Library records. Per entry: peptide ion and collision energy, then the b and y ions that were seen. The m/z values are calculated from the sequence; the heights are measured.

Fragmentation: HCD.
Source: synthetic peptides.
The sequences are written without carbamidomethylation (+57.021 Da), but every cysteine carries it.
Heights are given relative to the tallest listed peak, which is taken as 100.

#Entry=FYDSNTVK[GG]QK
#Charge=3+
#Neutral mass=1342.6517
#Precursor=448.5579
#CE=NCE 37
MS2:
[1033.527,1] [y8]
[918.500,2] [y7]
[831.468,1] [y6]
[728.289,1] [b6]
[717.425,8] [y5]
[627.241,2] [b5]
[616.378,19] [y4]
[517.309,100] [y3]
[513.198,6] [b4]
[426.166,21] [b3]
[311.139,19] [b2]
[275.171,27] [y2]
[147.113,12] [y1]

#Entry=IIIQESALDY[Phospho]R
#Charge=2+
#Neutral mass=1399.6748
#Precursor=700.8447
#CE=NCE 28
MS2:
[1174.514,95] [y9]
[1061.430,21] [y8]
[933.371,84] [y7]
[804.329,90] [y6]
[717.297,32] [y5]
[646.260,32] [y4]
[597.361,6] [b5]
[587.761,27] [y9++]
[533.176,27] [y3]
[531.219,19] [y8++]
[418.149,35] [y2]
[340.259,16] [b3]
[227.175,100] [b2]
[175.119,10] [y1]

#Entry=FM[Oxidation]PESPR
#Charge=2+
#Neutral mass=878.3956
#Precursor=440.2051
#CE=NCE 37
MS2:
[585.299,100] [y5]
[488.246,11] [y4]
[359.204,26] [y3]
[295.111,4] [b2]
[293.153,6] [y5++]
[272.172,9] [y2]
[175.119,9] [y1]

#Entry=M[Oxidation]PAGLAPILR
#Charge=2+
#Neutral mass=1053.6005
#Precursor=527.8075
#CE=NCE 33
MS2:
[907.572,28] [y9]
[810.520,60] [y8]
[767.412,1] [b8]
[739.482,100] [y7]
[682.461,18] [y6]
[569.377,64] [y5]
[557.275,3] [b6]
[498.340,68] [y4]
[486.238,6] [b5]
[454.290,29] [y9++]
[401.287,2] [y3]
[373.154,7] [b4]
[316.133,25] [b3]
[288.203,3] [y2]
[285.192,3] [y5++]
[245.095,43] [b2]
[175.119,14] [y1]

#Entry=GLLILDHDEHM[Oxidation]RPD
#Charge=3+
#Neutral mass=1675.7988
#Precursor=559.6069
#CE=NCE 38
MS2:
[1280.532,5] [y10]
[1167.448,11] [y9]
[1052.421,11] [y8]
[915.362,34] [y7]
[800.336,24] [y6]
[753.854,24] [y12++]
[697.312,53] [y11++]
[671.293,28] [y5]
[640.770,85] [y10++]
[584.228,63] [y9++]
[534.234,25] [y4]
[526.714,100] [y8++]
[458.185,9] [y7++]
[397.281,3] [b4]
[387.199,33] [y3]
[336.150,4] [y5++]
[284.197,75] [b3]
[231.098,48] [y2]
[171.113,92] [b2]
[134.045,15] [y1]

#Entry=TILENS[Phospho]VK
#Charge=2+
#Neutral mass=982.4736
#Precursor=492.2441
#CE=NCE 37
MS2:
[769.349,72] [y6]
[656.265,10] [y5]
[527.223,11] [y4]
[413.180,7] [y3]
[328.223,5] [b3]
[246.181,32] [y2]
[215.139,99] [b2]
[147.113,100] [y1]

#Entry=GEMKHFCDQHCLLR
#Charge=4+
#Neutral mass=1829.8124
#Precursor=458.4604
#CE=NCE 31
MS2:
[1101.493,8] [y8]
[1005.392,1] [b8]
[941.462,7] [y7]
[826.435,5] [y6]
[757.361,4] [y11++]
[698.377,19] [y5]
[693.314,59] [y10++]
[635.758,7] [b10++]
[624.784,39] [y9++]
[583.266,6] [b5]
[567.229,7] [b9++]
[561.318,100] [y4]
[551.250,30] [y8++]
[548.923,41] [y12+++]
[505.243,18] [y11+++]
[503.199,21] [b8++]
[477.518,2] [b11+++]
[471.235,9] [y7++]
[462.545,32] [y10+++]
[445.686,2] [b7++]
[424.175,5] [b10+++]
[416.859,5] [y9+++]
[413.721,10] [y6++]
[401.287,47] [y3]
[349.692,23] [y5++]
[292.136,5] [b5++]
[288.203,32] [y2]
[281.163,7] [y4++]
[187.071,31] [b2]
[175.119,34] [y1]

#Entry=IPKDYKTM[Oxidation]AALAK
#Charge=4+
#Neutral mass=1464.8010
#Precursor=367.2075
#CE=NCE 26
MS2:
[721.391,4] [y7]
[628.339,18] [y11++]
[620.344,2] [y6]
[568.294,7] [b10++]
[564.292,24] [y10++]
[532.776,6] [b9++]
[506.778,10] [y9++]
[473.308,4] [y5]
[451.580,100] [y12+++]
[425.247,3] [y8++]
[419.229,5] [y11+++]
[402.271,10] [y4]
[355.520,1] [b9+++]
[331.234,13] [y3]
[218.150,12] [y2]
[211.144,2] [b2]
[147.113,26] [y1]

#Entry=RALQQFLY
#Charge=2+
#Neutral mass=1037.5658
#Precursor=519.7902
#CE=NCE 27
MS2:
[857.499,69] [b7]
[811.435,2] [y6]
[744.415,100] [b6]
[698.351,4] [y5]
[597.347,66] [b5]
[469.288,11] [b4]
[429.253,5] [b7++]
[372.711,30] [b6++]
[341.230,3] [b3]
[299.177,28] [b5++]
[295.165,23] [y2]
[235.148,3] [b4++]
[182.081,58] [y1]

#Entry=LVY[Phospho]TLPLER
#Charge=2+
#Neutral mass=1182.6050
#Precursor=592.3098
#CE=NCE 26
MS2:
[1070.528,4] [y8]
[971.460,100] [y7]
[728.430,27] [y6]
[670.321,8] [b5]
[627.382,15] [y5]
[557.237,19] [b4]
[535.768,47] [y8++]
[514.298,75] [y4]
[486.234,1] [y7++]
[456.189,21] [b3]
[417.246,3] [y3]
[304.162,3] [y2]
[213.160,33] [b2]
[175.119,6] [y1]